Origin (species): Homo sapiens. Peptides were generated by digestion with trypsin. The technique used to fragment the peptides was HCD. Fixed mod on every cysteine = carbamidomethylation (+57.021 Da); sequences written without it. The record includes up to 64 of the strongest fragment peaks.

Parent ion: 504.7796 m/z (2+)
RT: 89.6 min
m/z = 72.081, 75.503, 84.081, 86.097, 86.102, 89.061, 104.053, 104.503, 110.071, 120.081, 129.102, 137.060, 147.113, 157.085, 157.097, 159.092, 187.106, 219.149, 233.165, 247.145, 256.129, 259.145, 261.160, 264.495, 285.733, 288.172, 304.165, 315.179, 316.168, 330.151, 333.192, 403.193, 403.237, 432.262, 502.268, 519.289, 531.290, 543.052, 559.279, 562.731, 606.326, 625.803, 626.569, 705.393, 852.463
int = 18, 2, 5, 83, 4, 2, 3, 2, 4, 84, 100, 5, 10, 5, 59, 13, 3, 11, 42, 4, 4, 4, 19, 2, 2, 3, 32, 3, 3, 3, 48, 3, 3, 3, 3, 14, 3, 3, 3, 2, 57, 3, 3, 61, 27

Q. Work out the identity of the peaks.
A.
- 147.113: y(1)
- 333.192: y(2)
- 432.262: y(3)
- 519.289: y(4)
- 606.326: y(5)
- 705.393: y(6)
- 852.463: y(7)
- 157.097: b(1)
- 304.165: b(2)
- 403.237: b(3)
- 316.168: y(2)-17
- 502.268: y(4)-17
- 129.102: a(1)
- 187.106: internal VS
- 219.149: internal FV-28
- 247.145: internal FV
- 72.081: immonium V
- 84.081: immonium K-17
- 86.097: immonium L/I
- 120.081: immonium F
- 159.092: immonium W

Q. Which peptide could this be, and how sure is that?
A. [+43.0058]-LFVSSVWK, probability 99%